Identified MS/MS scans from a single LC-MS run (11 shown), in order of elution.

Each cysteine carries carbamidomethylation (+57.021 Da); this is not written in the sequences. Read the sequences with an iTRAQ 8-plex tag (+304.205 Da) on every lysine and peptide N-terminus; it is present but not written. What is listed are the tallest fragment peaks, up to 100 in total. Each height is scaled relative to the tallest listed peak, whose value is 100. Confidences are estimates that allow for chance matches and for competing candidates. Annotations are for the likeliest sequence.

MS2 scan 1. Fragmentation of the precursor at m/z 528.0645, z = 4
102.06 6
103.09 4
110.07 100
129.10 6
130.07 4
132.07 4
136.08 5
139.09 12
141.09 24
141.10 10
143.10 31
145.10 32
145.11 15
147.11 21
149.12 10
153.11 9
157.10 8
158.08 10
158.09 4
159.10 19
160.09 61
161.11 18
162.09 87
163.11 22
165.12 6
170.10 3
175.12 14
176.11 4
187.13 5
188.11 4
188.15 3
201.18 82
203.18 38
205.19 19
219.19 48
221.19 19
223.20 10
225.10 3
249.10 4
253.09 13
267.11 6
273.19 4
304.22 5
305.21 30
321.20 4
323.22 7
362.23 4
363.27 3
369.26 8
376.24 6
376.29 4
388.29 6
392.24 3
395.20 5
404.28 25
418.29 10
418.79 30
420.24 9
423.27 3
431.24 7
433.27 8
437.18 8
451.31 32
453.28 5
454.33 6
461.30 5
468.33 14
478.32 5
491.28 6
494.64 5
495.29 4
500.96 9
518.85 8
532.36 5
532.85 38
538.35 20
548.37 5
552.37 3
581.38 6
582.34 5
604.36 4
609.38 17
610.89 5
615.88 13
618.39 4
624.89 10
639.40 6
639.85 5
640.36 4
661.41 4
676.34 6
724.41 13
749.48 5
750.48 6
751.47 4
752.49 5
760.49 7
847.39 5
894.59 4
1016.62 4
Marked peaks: [(451.31, "y1"), (538.35, "y2"), (609.38, "y3"), (724.41, "y4"), (431.24, "y5^2"), (404.28, "b1"), (418.79, "b2^2"), (468.33, "b3^2"), (532.85, "b4^2"), (581.38, "b5^2"), (624.89, "b6^2"), (500.96, "b8^3"), (615.88, "b6-H2O^2"), (437.18, "int. PSHD"), (102.06, "E immonium"), (110.07, "H immonium"), (305.21, "whole tag")]
Top hit: VKVEPSHDASK
How sure: very high, 99%

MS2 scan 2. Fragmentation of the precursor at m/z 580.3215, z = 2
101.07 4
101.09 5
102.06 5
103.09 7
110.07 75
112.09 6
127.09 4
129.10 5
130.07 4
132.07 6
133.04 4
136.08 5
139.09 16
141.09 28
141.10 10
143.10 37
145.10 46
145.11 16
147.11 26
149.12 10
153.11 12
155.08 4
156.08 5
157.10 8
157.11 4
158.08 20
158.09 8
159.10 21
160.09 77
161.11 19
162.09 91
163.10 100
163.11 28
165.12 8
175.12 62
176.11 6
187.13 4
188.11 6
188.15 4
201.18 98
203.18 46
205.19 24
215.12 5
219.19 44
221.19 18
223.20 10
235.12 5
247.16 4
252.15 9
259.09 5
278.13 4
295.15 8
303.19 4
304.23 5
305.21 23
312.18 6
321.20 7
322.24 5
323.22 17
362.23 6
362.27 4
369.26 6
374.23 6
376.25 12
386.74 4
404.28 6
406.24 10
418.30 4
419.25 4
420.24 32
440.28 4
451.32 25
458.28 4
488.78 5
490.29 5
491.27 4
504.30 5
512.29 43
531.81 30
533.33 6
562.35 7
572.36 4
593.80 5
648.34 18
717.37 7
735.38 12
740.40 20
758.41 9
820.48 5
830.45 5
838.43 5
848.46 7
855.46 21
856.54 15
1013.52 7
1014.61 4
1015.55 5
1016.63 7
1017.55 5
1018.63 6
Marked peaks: [(175.12, "y1"), (312.18, "y2"), (512.29, "y4"), (740.40, "y6"), (420.24, "b1"), (533.33, "b2"), (648.34, "b3"), (735.38, "b4"), (848.46, "b5"), (157.11, "y1-H2O"), (158.09, "y1-NH3"), (295.15, "y2-NH3"), (717.37, "b4-H2O"), (830.45, "b5-H2O"), (110.07, "H immonium"), (112.09, "R-NH3 immonium"), (305.21, "whole tag")]
Top hit: DLDSLHR
How sure: very high, 99%

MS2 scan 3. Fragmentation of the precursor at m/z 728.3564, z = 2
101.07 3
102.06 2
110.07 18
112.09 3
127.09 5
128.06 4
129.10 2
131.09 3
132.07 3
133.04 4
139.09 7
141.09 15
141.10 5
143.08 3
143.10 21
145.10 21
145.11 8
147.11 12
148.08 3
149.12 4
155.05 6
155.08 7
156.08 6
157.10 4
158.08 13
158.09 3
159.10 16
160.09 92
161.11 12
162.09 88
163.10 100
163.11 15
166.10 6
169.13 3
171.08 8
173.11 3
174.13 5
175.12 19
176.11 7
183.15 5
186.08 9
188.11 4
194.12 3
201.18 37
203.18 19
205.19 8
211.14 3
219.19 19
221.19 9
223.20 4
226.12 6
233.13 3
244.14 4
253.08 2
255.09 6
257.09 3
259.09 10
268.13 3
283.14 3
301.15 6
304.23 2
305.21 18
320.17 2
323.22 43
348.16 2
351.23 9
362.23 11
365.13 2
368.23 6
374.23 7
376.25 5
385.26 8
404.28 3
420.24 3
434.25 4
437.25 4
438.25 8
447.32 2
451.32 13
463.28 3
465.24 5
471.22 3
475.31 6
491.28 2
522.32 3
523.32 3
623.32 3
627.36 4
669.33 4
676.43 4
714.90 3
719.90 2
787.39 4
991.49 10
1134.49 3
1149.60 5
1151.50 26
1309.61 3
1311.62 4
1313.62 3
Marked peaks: [(175.12, "y1"), (385.26, "y3"), (627.36, "y5"), (787.39, "y6"), (991.49, "y8"), (669.33, "b3"), (158.09, "y1-NH3"), (368.23, "y3-NH3"), (1151.50, "b7-NH3"), (437.25, "a1"), (101.07, "Q immonium"), (112.09, "R-NH3 immonium"), (133.04, "C(cam) immonium")]
Top hit: CGFCNQPIR
How sure: high, 90%

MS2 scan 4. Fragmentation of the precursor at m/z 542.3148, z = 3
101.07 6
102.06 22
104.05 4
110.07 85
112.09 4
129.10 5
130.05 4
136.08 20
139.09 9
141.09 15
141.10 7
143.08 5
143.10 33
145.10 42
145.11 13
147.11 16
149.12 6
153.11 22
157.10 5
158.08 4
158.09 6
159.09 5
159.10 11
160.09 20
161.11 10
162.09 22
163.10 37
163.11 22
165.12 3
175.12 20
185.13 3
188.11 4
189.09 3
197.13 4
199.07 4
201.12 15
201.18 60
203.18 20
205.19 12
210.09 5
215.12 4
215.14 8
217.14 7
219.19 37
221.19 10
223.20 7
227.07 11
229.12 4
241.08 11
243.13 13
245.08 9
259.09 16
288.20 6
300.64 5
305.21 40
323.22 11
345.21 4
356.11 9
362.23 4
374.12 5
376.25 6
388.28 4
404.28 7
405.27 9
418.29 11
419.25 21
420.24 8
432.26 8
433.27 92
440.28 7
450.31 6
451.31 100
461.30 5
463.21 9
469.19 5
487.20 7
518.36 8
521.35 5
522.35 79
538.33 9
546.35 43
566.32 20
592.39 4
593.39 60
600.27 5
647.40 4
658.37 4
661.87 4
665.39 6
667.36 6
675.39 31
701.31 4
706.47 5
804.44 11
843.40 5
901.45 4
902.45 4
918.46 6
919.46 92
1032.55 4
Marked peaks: [(451.31, "y1"), (522.35, "y2"), (593.39, "y3"), (706.47, "y4"), (433.27, "b1"), (546.35, "b2"), (675.39, "b3"), (804.44, "b4"), (919.46, "b5"), (1032.55, "b6"), (658.37, "b3-NH3"), (901.45, "b5-H2O"), (405.27, "a1"), (518.36, "a2"), (647.40, "a3"), (487.20, "int. LEED"), (101.07, "Q immonium"), (102.06, "E immonium"), (305.21, "whole tag")]
Top hit: QLEEDIAAK
How sure: very high, 99%

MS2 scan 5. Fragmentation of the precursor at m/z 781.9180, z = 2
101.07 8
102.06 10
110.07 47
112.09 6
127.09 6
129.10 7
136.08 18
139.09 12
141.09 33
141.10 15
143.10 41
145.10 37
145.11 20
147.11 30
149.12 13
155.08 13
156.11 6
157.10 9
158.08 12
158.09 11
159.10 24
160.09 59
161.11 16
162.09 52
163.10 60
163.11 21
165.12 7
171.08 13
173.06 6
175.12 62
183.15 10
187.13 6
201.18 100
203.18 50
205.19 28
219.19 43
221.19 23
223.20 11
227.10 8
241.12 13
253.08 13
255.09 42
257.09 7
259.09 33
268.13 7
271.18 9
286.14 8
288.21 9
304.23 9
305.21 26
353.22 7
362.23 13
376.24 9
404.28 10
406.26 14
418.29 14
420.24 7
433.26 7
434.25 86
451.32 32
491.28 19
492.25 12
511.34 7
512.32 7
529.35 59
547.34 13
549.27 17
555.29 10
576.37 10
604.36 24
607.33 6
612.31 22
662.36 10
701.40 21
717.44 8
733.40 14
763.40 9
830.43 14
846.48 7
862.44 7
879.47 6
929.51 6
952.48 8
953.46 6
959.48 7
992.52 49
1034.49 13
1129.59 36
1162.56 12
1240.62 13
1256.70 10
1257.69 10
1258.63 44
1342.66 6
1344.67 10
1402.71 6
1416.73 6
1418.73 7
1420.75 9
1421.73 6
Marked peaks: [(175.12, "y1"), (288.21, "y2"), (529.35, "y4"), (701.40, "y6"), (830.43, "y7"), (959.48, "y8"), (1129.59, "y10"), (434.25, "b1"), (491.28, "b2"), (604.36, "b3"), (733.40, "b4"), (862.44, "b5"), (1034.49, "b7"), (1162.56, "b8"), (158.09, "y1-NH3"), (271.18, "y2-NH3"), (511.34, "y4-H2O"), (512.32, "y4-NH3"), (406.26, "a1"), (576.37, "a3"), (101.07, "Q immonium"), (102.06, "E immonium"), (112.09, "R-NH3 immonium"), (305.21, "whole tag")]
Top hit: EGLEEGDQILR
How sure: very high, 99%

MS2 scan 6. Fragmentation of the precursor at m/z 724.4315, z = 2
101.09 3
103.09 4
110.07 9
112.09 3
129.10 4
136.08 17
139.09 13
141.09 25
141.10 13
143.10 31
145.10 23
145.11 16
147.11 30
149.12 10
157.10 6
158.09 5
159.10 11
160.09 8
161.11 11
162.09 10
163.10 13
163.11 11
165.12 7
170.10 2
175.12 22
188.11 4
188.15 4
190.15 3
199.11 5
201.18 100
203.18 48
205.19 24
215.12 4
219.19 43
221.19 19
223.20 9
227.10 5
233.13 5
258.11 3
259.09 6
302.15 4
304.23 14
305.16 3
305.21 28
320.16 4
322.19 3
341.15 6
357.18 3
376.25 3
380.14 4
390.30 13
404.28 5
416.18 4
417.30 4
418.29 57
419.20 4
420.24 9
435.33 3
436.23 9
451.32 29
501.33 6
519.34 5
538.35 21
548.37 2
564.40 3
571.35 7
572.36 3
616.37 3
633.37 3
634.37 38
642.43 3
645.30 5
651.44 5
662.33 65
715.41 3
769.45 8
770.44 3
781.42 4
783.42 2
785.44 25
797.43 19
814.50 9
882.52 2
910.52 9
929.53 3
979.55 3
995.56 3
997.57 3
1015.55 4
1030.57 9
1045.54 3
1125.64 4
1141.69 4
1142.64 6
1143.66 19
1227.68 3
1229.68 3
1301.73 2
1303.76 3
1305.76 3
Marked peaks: [(451.32, "y1"), (538.35, "y2"), (651.44, "y3"), (814.50, "y4"), (929.53, "y5"), (1030.57, "y6"), (418.29, "b1"), (519.34, "b2"), (634.37, "b3"), (797.43, "b4"), (910.52, "b5"), (997.57, "b6"), (501.33, "b2-H2O"), (616.37, "b3-H2O"), (979.55, "b6-H2O"), (390.30, "a1"), (882.52, "a5"), (380.14, "int. TDY"), (136.08, "Y immonium")]
Top hit: LTDYISK
How sure: very high, 99%

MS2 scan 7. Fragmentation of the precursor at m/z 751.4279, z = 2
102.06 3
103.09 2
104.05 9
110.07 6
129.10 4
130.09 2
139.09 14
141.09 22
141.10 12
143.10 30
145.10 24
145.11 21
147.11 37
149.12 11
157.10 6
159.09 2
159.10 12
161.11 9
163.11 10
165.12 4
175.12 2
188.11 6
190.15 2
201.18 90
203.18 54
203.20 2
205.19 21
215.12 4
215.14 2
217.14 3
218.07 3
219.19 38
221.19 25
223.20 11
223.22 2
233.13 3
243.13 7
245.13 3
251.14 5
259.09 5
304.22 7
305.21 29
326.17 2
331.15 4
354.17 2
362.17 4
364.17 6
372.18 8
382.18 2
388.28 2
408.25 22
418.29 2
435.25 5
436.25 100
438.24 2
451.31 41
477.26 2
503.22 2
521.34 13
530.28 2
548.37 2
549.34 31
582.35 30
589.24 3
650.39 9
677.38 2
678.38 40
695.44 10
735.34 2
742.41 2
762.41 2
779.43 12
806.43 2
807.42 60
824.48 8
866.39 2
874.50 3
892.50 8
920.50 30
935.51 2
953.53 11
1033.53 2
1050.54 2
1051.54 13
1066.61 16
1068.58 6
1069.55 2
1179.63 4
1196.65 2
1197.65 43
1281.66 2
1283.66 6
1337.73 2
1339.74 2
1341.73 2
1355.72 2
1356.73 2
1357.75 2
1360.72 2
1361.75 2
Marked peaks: [(451.31, "y1"), (582.35, "y2"), (695.44, "y3"), (824.48, "y4"), (953.53, "y5"), (477.26, "y5^2"), (1066.61, "y6"), (436.25, "b1"), (549.34, "b2"), (678.38, "b3"), (807.42, "b4"), (920.50, "b5"), (1051.54, "b6"), (935.51, "y5-H2O"), (1033.53, "b6-H2O"), (408.25, "a1"), (521.34, "a2"), (650.39, "a3"), (779.43, "a4"), (892.50, "a5"), (742.41, "parent-H2O^2"), (354.17, "int. LEE-H2O"), (372.18, "int. LEE"), (503.22, "int. EEIM"), (102.06, "E immonium"), (104.05, "M immonium"), (305.21, "whole tag")]
Top hit: MLEEIMK
How sure: very high, 99%

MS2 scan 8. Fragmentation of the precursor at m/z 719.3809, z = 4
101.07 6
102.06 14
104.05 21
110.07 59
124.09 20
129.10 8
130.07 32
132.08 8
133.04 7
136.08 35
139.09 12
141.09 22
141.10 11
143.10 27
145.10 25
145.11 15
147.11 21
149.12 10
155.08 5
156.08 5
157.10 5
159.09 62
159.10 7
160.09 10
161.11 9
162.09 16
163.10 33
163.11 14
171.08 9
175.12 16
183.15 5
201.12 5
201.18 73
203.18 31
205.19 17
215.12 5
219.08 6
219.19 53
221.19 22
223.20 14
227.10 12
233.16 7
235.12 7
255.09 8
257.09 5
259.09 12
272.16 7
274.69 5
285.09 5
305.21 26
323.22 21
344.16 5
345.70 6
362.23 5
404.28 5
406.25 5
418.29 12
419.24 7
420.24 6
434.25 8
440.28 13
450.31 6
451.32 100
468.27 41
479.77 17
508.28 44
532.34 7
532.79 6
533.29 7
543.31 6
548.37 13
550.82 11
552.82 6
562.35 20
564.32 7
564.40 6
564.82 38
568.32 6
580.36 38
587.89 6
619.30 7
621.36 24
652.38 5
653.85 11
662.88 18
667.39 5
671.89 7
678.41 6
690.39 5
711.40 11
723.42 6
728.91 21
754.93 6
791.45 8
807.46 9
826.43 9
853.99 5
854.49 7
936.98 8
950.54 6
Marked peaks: [(451.32, "y1"), (548.37, "y2"), (274.69, "y2^2"), (791.45, "y5"), (406.25, "b1"), (543.31, "b2"), (272.16, "b2^2"), (690.39, "b3"), (345.70, "b3^2"), (950.54, "b5"), (532.79, "b6^2"), (568.32, "b7^2"), (653.85, "b9^2"), (102.06, "E immonium"), (110.07, "H immonium"), (133.04, "C(cam) immonium"), (136.08, "Y immonium"), (305.21, "whole tag"), (533.29, "b6^2 isotope")]
Top hit: THFFLNAGNLCNLNYGEGPK
How sure: high, 90%

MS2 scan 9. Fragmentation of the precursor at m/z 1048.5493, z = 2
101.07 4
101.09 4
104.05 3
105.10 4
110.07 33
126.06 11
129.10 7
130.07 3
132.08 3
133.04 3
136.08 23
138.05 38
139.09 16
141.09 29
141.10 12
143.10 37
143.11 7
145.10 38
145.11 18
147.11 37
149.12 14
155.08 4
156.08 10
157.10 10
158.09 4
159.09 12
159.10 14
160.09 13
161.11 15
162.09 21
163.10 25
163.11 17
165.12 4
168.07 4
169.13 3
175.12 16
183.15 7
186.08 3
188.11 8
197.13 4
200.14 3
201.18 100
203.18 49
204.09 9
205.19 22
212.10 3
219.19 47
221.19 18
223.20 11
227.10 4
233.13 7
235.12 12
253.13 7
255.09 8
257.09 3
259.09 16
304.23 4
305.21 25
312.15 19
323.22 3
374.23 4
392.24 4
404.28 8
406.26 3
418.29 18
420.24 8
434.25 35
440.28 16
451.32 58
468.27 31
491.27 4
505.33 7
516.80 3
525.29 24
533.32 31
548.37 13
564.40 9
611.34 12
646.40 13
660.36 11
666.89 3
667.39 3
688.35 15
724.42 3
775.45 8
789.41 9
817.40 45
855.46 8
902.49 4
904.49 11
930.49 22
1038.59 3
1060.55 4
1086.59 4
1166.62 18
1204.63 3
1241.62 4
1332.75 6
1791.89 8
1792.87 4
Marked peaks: [(451.32, "y1"), (611.34, "y2"), (724.42, "y3"), (855.46, "y4"), (1166.62, "y7"), (468.27, "b1"), (525.29, "b2"), (688.35, "b3"), (817.40, "b4"), (930.49, "b5"), (1241.62, "b8"), (440.28, "a1"), (660.36, "a3"), (789.41, "a4"), (902.49, "a5"), (312.15, "int. PVD"), (104.05, "M immonium"), (133.04, "C(cam) immonium"), (136.08, "Y immonium"), (305.21, "whole tag")]
Top hit: YGYEIPVDMLCK
How sure: very high, 99%

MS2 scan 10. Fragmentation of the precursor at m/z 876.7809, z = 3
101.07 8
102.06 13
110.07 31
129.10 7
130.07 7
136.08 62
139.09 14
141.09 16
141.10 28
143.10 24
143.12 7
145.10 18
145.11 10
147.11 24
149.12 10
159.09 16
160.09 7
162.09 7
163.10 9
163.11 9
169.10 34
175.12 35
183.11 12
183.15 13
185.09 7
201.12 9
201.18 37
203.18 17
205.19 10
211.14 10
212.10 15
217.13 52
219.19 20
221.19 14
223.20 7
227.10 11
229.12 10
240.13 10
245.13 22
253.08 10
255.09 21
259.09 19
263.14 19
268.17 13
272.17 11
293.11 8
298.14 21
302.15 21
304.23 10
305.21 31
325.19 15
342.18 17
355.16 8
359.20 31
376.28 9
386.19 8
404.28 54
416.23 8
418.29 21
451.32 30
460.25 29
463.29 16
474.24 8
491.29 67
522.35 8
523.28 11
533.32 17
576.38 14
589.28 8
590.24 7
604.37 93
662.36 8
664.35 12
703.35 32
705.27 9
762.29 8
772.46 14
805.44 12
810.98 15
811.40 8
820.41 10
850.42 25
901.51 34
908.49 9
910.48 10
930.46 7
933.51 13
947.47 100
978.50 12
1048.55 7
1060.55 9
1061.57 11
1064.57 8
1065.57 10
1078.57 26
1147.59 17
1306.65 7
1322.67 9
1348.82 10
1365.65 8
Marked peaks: [(175.12, "y1"), (664.35, "y6"), (811.40, "y7"), (910.48, "y8"), (1078.57, "y10"), (1322.67, "y12"), (404.28, "b1"), (533.32, "b2"), (662.36, "b3"), (978.50, "b6"), (1306.65, "b10"), (1060.55, "b7-NH3"), (376.28, "a1"), (101.07, "Q immonium"), (102.06, "E immonium")]
Top hit: VEESTQVGGDPFPAVFGDFLGR
How sure: high, 90%

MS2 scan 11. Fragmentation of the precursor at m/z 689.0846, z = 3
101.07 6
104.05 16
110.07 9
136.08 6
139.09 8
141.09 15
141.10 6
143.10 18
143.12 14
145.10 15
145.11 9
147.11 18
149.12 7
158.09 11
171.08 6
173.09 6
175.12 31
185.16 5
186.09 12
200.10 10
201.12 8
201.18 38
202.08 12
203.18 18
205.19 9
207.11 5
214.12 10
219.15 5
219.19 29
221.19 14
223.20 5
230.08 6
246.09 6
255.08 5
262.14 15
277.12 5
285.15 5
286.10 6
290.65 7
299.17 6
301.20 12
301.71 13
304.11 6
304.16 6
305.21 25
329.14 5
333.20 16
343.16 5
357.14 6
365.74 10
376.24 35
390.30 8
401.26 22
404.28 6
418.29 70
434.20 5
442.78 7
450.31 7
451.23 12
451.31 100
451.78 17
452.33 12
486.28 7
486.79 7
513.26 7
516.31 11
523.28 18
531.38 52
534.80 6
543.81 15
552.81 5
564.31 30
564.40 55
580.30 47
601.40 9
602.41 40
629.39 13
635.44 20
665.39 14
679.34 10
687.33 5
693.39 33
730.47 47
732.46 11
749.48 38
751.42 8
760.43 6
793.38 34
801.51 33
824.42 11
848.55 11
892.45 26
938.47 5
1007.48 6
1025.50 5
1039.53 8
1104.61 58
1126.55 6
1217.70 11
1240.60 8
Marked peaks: [(451.31, "y1"), (564.40, "y2"), (635.44, "y3"), (749.48, "y4"), (848.55, "y5"), (418.29, "b1"), (531.38, "b2"), (602.41, "b3"), (730.47, "b4"), (801.51, "b5"), (1104.61, "b8"), (1217.70, "b9"), (732.46, "y4-NH3"), (390.30, "a1"), (285.15, "int. VNA"), (286.10, "int. TSD-H2O"), (299.17, "int. NAI"), (304.11, "int. TSD"), (101.07, "Q immonium"), (305.21, "whole tag")]
Top hit: ILAQATSDLVNAIK
How sure: very high, 99%

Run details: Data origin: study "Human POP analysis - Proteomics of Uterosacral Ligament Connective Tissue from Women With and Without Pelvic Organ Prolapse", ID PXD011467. The sample analysed here came from Homo sapiens. Recorded for this sample: material: uterosacral ligament connective tissue. Proteins were cut into peptides with trypsin. Tandem mass spectra were obtained on Q Exactive.